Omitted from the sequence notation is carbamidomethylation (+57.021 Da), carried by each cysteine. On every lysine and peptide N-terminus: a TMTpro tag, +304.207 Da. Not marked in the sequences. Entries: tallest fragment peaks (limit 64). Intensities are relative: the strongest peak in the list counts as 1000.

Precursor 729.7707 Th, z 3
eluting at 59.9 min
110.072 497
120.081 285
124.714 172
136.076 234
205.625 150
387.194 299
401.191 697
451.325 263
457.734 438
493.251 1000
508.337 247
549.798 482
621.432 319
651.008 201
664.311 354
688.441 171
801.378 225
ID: DEDHIALIIELLGK
Assignment confidence: 99%
Modifications: only the fixed ones
Molecular formula: C87[13C]14H169N19[15N]4O29
Monoisotopic mass: 2186.2808 Da
Mass error: +4.3 ppm
Explained intensity: 75%
From protein: SRSF protein kinase 1 (Srpk1, O70551)
Protein's organism: Mus musculus
Order not shown by the fragments: D1-D3, I8-L11
Annotation:
* 493.251 = b(6)^2
* 401.191 = b(4)^2
* 110.072 = imm. H
* 549.798 = b(7)^2
* 457.734 = b(5)^2
* 664.311 = b(3)
* 621.432 = y(3)
* 451.325 = y(1)
* 508.337 = y(2)
* 801.378 = b(4)

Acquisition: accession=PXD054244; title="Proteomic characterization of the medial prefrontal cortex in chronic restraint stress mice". Source species: Mus musculus. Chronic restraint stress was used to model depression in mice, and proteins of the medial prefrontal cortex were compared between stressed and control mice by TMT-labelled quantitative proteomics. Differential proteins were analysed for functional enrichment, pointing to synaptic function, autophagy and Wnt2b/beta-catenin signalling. Experimental condition: material: medial prefrontal cortex. Peptides were generated by digestion with trypsin. Instrument = Orbitrap Fusion Lumos.